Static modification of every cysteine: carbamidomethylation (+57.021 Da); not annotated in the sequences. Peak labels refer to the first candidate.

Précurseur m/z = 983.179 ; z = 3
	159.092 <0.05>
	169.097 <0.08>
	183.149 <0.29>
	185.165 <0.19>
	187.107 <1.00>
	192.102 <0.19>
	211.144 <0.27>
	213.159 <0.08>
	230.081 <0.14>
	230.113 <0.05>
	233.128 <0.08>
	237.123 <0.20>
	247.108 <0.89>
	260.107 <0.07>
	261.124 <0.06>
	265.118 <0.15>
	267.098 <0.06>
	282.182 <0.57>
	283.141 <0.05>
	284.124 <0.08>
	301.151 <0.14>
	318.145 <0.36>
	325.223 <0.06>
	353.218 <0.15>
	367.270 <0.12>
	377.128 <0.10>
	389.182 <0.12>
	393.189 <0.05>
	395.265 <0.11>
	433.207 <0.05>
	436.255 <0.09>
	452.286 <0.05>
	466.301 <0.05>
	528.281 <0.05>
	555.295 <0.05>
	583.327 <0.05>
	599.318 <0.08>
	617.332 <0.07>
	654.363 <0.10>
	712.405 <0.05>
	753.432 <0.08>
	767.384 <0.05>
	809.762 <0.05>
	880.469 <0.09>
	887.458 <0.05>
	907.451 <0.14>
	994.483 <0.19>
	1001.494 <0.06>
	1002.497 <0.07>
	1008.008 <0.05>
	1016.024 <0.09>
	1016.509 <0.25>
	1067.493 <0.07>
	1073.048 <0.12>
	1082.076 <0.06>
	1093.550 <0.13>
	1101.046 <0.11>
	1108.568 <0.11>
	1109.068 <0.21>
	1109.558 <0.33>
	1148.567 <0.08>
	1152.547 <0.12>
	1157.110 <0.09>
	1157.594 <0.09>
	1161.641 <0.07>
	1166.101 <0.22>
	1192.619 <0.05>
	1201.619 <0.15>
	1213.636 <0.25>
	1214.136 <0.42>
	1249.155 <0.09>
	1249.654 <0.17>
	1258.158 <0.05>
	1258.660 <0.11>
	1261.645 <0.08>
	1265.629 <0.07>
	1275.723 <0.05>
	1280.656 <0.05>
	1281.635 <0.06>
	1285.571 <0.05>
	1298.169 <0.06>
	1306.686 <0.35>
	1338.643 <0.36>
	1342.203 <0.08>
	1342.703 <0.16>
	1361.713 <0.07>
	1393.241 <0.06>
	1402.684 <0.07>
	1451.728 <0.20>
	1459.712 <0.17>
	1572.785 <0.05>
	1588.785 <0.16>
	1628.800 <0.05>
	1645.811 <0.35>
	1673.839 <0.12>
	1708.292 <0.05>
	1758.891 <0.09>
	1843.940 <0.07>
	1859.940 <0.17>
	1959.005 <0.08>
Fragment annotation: 187.107 y2, 301.151 y3, 1067.493 y10, 1338.643 y13, 1451.728 y14, 1588.785 y15, 1645.811 y16, 1758.891 y17, 1859.940 y18, 1959.005 y19, 1109.558 y22 2+, 1166.101 y23 2+, 1201.619 y24 2+, 1258.158 y25 2+, 1306.686 y26 2+, 1342.203 y27 2+, 265.118 b2, 433.207 b4, 617.332 b6, 1258.660 b25 2+, 169.097 y2-H2O, 283.141 y3-H2O, 284.124 y3-NH3, 1101.046 y22-NH3 2+, 1157.594 y23-NH3 2+, 1192.619 y24-H2O 2+, 1249.155 y25-H2O 2+, 1298.169 y26-NH3 2+, 247.108 b2-H2O, 318.145 b3-H2O, 528.281 b5-H2O, 599.318 b6-H2O, 712.405 b7-H2O, 1249.654 b25-H2O 2+, 237.123 a2, 183.149 internal PL-CO, 211.144 internal PL, 230.113 internal TGA, 260.107 internal GMA, 282.182 internal APL, 353.218 internal APLA, 395.265 internal PLAI, 452.286 internal PLAIG, 583.327 internal PLAIGM, 1342.703 y27 2+ isotope
Best candidate: YTAPLAIGMAVTLGHLGTIRYTGASMNPA
Posterior probability: 0.99
Matched intensity: 60%; Bond coverage: 17 of 28; From protein: MIP17260p (Prip, D3DMU9); Organism: Drosophila melanogaster; Termini: one end was not made by the enzyme; Order taken from the database: Y1-T2, G8-A10, G17-I19, R20-S25, P28-A29

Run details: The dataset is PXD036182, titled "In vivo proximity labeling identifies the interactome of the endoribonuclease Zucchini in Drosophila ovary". The specimen is from Drosophila melanogaster. Sample details: material: ovary; genotype: transgenic Zucchini-TurboID; treatment: bait: Zucchini-TurboID; extract: streptavidin-enriched biotinylated peptides. Proteins were digested with trypsin. MS instrument: Orbitrap Eclipse | fragmentation: HCD.